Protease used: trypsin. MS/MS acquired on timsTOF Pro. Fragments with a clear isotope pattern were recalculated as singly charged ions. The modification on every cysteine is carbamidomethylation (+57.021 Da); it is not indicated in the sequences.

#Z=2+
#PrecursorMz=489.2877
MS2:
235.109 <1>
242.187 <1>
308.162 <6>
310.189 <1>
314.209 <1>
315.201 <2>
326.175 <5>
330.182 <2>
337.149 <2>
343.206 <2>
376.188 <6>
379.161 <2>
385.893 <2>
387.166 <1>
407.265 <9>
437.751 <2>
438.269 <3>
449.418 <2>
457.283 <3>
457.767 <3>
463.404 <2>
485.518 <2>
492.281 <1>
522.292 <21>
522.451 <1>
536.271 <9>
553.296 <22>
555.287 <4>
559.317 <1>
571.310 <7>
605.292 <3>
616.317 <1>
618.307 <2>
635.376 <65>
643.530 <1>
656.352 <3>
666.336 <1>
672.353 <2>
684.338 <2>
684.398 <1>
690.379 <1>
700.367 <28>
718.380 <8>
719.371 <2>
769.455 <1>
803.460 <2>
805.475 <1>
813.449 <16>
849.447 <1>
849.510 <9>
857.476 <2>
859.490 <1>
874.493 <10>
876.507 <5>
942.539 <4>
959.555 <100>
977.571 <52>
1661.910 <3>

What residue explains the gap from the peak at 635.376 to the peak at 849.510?
The difference is 214.134, which corresponds to lysine (K) with hydroxyisobutyrylation, residue mass 214.132.

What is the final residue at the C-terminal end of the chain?
Lysine, K.

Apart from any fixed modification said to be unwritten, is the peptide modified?
Yes, record hydroxyisobutyrylation on K2.

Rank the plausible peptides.
QK(+86.04)LDFLK - probable, 90%

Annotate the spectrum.
242.187 y2-H2O, 315.201 a2, 326.175 b2-NH3, 376.188 internal LDF, 407.265 y3, 438.269 b3-H2O, 522.292 y4, 553.296 b4-H2O, 571.310 b4, 635.376 y5, 690.379 a5, 700.367 b5-H2O, 718.380 b5, 813.449 b6-H2O, 849.510 y6, 977.571 prec

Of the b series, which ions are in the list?
b4 and b5.

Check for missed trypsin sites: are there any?
Zero.

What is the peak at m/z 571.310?
m/z 571.310 = b4; the first 4 residues (QKLD), charge 1+.

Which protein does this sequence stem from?
Transmembrane 9 superfamily member 2 (Tm9sf2, P58021), residues 136 to 142.